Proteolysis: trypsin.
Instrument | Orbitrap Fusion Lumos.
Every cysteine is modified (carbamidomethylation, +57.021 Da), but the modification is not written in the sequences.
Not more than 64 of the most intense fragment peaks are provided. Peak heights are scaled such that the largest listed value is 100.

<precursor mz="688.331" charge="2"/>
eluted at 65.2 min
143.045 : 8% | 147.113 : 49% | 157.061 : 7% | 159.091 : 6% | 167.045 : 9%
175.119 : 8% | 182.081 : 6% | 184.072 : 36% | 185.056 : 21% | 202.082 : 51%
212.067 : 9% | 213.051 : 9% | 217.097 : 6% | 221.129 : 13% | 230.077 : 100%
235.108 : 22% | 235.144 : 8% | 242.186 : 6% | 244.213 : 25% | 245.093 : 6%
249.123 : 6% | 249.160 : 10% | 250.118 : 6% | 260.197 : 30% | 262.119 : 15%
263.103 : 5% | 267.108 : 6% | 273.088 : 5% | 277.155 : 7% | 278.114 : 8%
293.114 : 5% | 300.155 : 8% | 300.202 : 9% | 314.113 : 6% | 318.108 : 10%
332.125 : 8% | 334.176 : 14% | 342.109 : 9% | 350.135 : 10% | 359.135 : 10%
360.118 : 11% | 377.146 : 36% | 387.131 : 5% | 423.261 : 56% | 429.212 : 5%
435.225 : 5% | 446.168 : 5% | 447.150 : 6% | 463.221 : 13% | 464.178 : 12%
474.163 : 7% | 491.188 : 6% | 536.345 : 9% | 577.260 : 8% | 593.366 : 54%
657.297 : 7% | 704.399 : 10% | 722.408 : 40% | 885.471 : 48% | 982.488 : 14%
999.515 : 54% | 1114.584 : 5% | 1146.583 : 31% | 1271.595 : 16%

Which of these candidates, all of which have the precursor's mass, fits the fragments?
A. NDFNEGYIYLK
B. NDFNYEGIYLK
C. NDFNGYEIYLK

B
Matches (b and y ions) = 10 for A, 12 for B and 10 for C.

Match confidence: confident
Interpreted peaks: y1 at 147.113 | a2 at 202.082 | b2-H2O at 212.067 | b2-NH3 at 213.051 | b2 at 230.077 | int(DF-CO) at 235.108 | y2-H2O at 242.186 | int(IY-CO) at 249.160 | int(NY-CO) at 250.118 | y2 at 260.197 | int(FN) at 262.119 | int(DF) at 263.103 | int(IY) at 277.155 | int(NY) at 278.114 | int(YE) at 293.114 | int(EGI) at 300.155 | int(YEG-H2O) at 332.125 | int(GIY) at 334.176 | int(YEG) at 350.135 | b3-H2O at 359.135 | b3-NH3 at 360.118 | b3 at 377.146 | y3 at 423.261 | int(YEGI) at 463.221 | int(NYEG) at 464.178 | b4-NH3 at 474.163 | b4 at 491.188 | y4 at 536.345 | y5 at 593.366 | y6-H2O at 704.399 | y6 at 722.408 | y7 at 885.471 | y8-NH3 at 982.488 | y8 at 999.515 | y9 at 1146.583